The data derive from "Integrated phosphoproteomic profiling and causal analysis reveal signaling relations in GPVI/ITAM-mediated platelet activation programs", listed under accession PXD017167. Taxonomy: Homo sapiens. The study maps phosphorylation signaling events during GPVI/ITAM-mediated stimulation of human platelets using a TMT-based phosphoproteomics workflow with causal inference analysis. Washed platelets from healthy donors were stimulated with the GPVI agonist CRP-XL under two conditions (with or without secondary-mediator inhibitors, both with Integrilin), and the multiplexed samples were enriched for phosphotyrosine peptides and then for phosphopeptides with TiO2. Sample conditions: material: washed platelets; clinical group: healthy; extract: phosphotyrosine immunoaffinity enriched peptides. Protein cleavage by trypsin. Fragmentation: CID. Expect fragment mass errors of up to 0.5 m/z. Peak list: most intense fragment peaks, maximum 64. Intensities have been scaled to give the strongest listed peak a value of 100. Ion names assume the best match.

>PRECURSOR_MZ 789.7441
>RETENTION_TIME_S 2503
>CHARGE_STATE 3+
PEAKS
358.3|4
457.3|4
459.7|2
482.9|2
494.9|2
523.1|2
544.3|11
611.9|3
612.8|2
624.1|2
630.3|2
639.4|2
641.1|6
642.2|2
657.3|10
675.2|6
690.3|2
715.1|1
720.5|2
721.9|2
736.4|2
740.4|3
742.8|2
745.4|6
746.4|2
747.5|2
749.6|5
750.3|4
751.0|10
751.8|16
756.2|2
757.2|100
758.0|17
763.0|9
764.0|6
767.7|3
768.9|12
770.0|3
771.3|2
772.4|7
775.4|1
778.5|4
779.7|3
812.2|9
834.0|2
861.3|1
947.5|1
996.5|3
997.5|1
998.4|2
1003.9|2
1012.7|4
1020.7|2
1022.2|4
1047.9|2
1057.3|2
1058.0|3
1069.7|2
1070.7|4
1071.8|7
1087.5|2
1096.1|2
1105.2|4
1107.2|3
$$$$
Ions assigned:
641.1 → y_7²⁺
812.2 → y_9²⁺
630.3 → b_3
745.4 → b_4
1087.5 → b_6
544.3 → b_6²⁺
996.5 → b_12²⁺
746.4 → b_4 M+1
Ranked matches: {"(+229.16)-DREDY(+79.97)VPYTGEK(+229.16)K(+229.16)": 0.90}
Modifications: a TMT 6/10/11-plex tag on the N-terminus, phosphorylation on Y5, a TMT 6/10/11-plex tag on K12 and a TMT 6/10/11-plex tag on K13 | Formula: C94[13C]12H167N21[15N]3O34P | Theoretical neutral mass: 2366.2128 Da | Precursor mass error: -1.0 ppm | Explained intensity: 12% | Bonds covered: 4 of 12 | Taxon: Homo sapiens